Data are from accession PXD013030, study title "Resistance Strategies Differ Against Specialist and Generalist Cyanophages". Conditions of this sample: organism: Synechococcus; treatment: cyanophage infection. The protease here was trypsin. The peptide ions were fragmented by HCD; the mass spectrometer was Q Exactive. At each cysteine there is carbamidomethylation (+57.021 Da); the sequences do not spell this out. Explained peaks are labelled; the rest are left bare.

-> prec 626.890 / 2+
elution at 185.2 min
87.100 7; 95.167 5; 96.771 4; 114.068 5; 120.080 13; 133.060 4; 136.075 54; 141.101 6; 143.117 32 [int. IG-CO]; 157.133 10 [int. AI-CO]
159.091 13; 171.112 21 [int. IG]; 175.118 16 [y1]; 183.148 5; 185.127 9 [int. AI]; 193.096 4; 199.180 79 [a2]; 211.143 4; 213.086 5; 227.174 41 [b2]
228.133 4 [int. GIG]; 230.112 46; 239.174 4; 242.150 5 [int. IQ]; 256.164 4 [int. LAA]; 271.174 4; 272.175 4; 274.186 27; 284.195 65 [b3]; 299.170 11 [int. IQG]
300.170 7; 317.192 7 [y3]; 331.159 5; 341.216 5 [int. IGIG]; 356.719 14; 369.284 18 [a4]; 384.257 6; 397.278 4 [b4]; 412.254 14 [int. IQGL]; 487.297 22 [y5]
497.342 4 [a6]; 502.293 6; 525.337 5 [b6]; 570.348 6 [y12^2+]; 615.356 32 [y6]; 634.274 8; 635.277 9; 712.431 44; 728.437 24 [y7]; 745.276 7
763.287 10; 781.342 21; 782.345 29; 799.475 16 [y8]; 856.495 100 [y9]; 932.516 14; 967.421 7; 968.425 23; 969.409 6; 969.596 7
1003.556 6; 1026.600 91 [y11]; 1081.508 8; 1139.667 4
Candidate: IIGIGAIQGLAAR
Match probability: 0.99
Mods: none
Formula: C56H101N17O15
Matched intensity: 59%
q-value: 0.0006
Precursor neutral mass: 1251.765 Da
Specificity: one end was not made by the enzyme
Residues whose order the peaks leave open: G9-L10